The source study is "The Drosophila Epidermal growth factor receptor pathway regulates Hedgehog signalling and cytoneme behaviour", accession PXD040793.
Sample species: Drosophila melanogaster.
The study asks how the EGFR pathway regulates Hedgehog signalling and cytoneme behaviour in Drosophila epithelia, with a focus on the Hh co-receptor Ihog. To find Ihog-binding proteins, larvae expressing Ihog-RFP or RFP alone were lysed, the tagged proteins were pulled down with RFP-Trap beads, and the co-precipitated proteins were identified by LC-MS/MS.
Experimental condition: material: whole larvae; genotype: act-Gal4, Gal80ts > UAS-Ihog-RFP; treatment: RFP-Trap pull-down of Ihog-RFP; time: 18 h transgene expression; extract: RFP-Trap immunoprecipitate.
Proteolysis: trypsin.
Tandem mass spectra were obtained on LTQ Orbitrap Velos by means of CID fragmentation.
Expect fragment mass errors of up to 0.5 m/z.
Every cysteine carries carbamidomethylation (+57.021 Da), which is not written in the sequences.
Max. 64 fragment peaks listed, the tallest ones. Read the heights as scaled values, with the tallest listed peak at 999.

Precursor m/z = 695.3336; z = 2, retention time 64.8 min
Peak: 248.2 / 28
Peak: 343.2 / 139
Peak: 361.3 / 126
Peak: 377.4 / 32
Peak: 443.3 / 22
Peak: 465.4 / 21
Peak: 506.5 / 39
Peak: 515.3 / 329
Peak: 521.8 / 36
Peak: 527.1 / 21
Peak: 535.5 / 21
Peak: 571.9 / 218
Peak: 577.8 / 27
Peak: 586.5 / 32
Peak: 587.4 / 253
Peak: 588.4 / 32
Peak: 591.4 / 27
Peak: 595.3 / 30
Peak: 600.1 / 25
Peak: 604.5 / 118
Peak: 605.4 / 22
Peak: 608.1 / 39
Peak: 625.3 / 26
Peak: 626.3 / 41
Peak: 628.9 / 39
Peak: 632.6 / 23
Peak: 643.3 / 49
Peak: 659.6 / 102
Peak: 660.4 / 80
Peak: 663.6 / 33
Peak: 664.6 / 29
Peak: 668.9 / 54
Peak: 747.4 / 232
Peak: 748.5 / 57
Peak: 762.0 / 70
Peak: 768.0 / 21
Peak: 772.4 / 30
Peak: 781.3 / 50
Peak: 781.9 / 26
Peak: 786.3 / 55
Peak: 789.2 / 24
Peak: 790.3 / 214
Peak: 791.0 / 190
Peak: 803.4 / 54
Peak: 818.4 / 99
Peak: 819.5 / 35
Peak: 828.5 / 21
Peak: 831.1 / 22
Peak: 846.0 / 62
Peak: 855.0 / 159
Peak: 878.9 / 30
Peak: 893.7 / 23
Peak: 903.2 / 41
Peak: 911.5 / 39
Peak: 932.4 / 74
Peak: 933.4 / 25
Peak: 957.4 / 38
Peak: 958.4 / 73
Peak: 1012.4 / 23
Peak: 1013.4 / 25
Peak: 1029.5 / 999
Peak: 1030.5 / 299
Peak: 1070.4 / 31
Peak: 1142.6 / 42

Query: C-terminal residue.
It is arginine (R).

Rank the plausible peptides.
CSLPNACPLTTR
Estimated probability: 0.99
Other contenders: none

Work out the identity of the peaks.
y(9) = 1029.5 | y(9)++ = 515.3 | y(9) isotope = 1030.5 | y(5) = 587.4 | y(6) = 747.4 | y(10)++ = 571.9 | b(3)-H2O = 343.2 | b(3) = 361.3 | y(7) = 818.4 | y(8) = 932.4 | y(6) isotope = 748.5 | b(7)-NH3 = 786.3 | b(7) = 803.4 | b(6) = 643.3 | y(10) = 1142.6 | b(6)-NH3 = 626.3 | y(7) isotope = 819.5 | y(5) isotope = 588.4 | b(2) = 248.2 | b(6)-H2O = 625.3 | b(9) = 1013.4 | y(8) isotope = 933.4

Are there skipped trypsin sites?
There are none.

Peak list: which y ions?
y5, y6, y7, y8, y9 and y10.

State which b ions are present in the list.
b2, b3, b6, b7 and b9.

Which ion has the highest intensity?
The signal at m/z 1029.5 corresponds to y(9), namely the last 9 residues (PNACPLTTR), charge 1+.